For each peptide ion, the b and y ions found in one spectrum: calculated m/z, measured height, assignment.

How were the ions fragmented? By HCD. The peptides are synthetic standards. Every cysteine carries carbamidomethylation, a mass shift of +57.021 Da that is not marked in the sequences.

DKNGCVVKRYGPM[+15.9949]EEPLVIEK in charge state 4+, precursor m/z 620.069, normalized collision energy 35
147.113 951 y1
244.129 277 b2
276.155 602 y2
288.116 36 b5++
337.650 36 b6++
349.726 493 y6++
358.172 132 b3
389.239 614 y3
415.194 36 b4
451.232 24 b8++
458.903 36 b12+++
488.308 385 y4
507.915 108 b13+++
529.282 24 b9++
550.929 180 b14+++
575.224 120 b5
593.943 313 b15+++
600.813 60 y10++
601.392 144 y5
610.814 60 b10++
626.294 301 b16+++
639.325 120 b11++
663.989 36 b17+++
674.293 144 b6
688.360 60 y17+++
698.445 999 y6
707.367 156 y18+++
745.382 265 y19+++
761.369 96 b13++
773.361 72 b7
825.890 108 b14++
852.953 96 y14++
890.411 169 b15++
902.487 60 y15++
956.530 72 y8
995.480 169 b17++
1045.014 96 b18++

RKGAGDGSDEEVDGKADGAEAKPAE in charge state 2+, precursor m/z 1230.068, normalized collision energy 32
219.098 20 y2
285.203 40 b2
316.150 180 y3
413.262 10 b4
444.245 130 y4
470.283 10 b5
515.282 60 y5
585.310 360 b6
644.325 20 y6
658.789 10 b13++
715.362 10 y7
751.348 20 b15++
772.384 140 y8
786.866 50 b16++
844.391 270 b9
872.890 20 b18++
887.411 20 y9
908.409 80 b19++
958.448 40 y10
972.930 160 b20++
973.433 130 b10
1008.449 260 b21++
1072.496 999 b22++
1102.476 70 b11
1121.023 60 b23++
1143.564 150 y12
1156.541 80 b24++
1201.544 80 b12
1258.591 20 y13
1316.571 350 b13
1357.659 10 y14
1373.593 30 b14
1501.688 60 b15
1572.725 20 b16
1615.745 30 y16
1687.752 80 b17
1815.810 10 b19
1874.825 30 y19

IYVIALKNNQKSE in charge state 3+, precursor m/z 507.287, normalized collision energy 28
235.092 50 y2
277.155 440 b2
363.187 40 y3
376.223 100 b3
424.217 30 y7++
480.759 80 y8++
516.278 310 y9++
560.344 10 b5
572.820 549 y10++
605.289 10 y5
622.354 999 y11++
703.886 340 y12++
719.332 50 y6
847.427 50 y7
960.511 30 y8
1031.548 60 y9
1144.632 10 y10

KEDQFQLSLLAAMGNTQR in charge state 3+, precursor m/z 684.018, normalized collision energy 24
175.119 86 y1
303.178 57 y2
353.669 86 y6++
389.187 57 y7++
404.225 57 y3
424.706 57 y8++
481.248 57 y9++
488.740 114 b8++
501.230 29 b4
518.268 200 y4
537.790 29 y10++
545.282 171 b9++
575.290 999 y5
581.306 29 y11++
601.824 371 b10++
637.343 485 b11++
637.848 285 y12++
648.299 29 b5
672.862 371 b12++
706.330 628 y6
738.382 57 b13++
776.357 57 b6
777.367 657 y7
848.404 514 y8
889.441 57 b7
961.488 171 y9
976.473 86 b8
1074.572 29 y10
1089.557 257 b9
1202.642 57 b10
1344.716 29 b12

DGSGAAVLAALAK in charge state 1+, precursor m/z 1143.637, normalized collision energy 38
147.113 200 y1
173.056 20 b2
218.150 380 y2
260.088 60 b3
317.109 80 b4
331.234 200 y3
388.146 410 b5
402.271 290 y4
459.183 999 b6
473.308 260 y5
558.252 579 b7
586.392 160 y6
671.336 180 b8
685.461 30 y7
742.373 190 b9
813.410 80 b10
884.556 20 y10

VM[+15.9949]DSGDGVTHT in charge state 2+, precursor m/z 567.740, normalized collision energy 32
247.111 300 b2
257.124 410 y2
358.172 390 y3
362.138 120 b3
514.262 260 y5
518.206 140 y10++
686.310 290 y7
773.342 400 y8
888.369 999 y9
1035.405 160 y10

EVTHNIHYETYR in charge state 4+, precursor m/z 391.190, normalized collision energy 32
175.119 999 y1
338.182 823 y2
366.172 29 y5++
411.532 411 y9+++
434.701 323 y6++
439.230 632 y3
445.214 294 y10+++
491.243 103 y7++
548.265 176 y8++
568.273 573 y4
616.794 118 y9++
667.318 44 y10++
731.336 691 y5
868.395 235 y6
1095.522 29 y8